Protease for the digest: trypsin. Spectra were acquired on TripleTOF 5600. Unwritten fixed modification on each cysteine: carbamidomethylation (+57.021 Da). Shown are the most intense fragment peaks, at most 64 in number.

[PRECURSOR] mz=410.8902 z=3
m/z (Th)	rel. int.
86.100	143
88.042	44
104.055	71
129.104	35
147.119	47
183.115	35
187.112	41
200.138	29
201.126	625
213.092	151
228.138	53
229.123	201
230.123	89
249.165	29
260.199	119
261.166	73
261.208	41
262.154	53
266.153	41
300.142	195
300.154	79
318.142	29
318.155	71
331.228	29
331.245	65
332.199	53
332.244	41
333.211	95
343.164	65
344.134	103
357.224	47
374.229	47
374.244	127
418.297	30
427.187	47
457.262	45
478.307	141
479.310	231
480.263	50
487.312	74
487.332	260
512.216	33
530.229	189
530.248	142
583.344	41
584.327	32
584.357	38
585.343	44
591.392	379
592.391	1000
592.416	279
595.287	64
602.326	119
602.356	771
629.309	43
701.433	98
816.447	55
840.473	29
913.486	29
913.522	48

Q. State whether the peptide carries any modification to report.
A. No, none.

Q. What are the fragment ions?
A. y2 260.199 | y3 374.244 | y4 487.332 | y5 602.356 | y6 701.433 | y7 816.447 | y8 913.486 | y8++ 457.262 | b2 187.112 | b3 318.142 | b5 530.229 | b6 629.309 | y1-H2O 129.104 | y5-H2O 584.357 | b3-H2O 300.142 | b5-H2O 512.216 | internal DLN 343.164 | internal PDVD 427.187 | imm(L/I) 86.100 | imm(M) 104.055

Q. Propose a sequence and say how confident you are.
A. VSMPDVDLNLK (high)

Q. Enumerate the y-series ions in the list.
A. y2, y3, y4, y5, y6, y7 and y8.

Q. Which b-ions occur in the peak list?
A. b2, b3, b5 and b6.

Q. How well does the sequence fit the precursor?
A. Theoretical m/z 410.8848; mass error +13.1 ppm.